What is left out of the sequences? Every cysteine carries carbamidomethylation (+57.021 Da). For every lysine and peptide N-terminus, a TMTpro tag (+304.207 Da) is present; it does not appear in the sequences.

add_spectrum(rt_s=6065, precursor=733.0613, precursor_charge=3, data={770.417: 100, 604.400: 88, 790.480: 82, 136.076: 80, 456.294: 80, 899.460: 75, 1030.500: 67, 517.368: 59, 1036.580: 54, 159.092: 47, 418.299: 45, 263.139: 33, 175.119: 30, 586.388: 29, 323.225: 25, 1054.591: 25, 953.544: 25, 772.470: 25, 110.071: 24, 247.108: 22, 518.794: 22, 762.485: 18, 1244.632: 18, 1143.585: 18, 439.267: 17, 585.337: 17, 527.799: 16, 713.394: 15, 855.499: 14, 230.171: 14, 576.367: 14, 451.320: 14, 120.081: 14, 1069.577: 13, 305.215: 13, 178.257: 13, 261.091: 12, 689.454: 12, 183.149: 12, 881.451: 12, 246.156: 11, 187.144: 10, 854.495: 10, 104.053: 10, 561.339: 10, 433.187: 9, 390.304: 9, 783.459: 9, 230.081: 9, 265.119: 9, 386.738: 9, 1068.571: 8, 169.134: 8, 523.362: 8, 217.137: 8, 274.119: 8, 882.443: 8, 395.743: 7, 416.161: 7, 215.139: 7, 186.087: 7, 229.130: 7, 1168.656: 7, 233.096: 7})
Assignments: 175.119 (y_1) | 246.156 (y_2) | 456.294 (y_4) | 585.337 (y_5) | 713.394 (y_6) | 770.417 (y_7) | 899.460 (y_8) | 1030.500 (y_9) | 1143.585 (y_10) | 1244.632 (y_11) | 418.299 (b_1) | 517.368 (b_2) | 604.400 (b_3) | 790.480 (b_4) | 953.544 (b_5) | 1054.591 (b_6) | 229.130 (y_2-NH3) | 439.267 (y_4-NH3) | 881.451 (y_8-H2O) | 586.388 (b_3-H2O) | 772.470 (b_4-H2O) | 1036.580 (b_6-H2O) | 390.304 (a_1) | 762.485 (a_4) | 186.087 (int(GQ)) | 187.144 (int(TL-CO)) | 215.139 (int(TL)) | 233.096 (int(ME-CO)) | 247.108 (int(YT-H2O)) | 261.091 (int(ME)) | 265.119 (int(YT)) | 274.119 (int(SW)) | 104.053 (immonium M) | 136.076 (immonium Y) | 159.092 (immonium W) | 305.215 (tag ion)
Peptide call: LVSWYTLMEGQEPIAR
P(correct): 0.99
Modifications: only the fixed ones; Calculated mass: 2196.1574 Da; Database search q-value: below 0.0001; Protein match: Ubiquitin carboxyl-terminal hydrolase 15 (Usp15, Q8R5H1); Species: Mus musculus; Order taken from the database: P13-I14

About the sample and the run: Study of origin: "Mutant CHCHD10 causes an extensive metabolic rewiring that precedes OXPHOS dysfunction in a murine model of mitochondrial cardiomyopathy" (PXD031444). Taxon: Mus musculus. The sample: material: heart. Digestion of the proteins employed trypsin. Instrument: Orbitrap Fusion Lumos, HCD.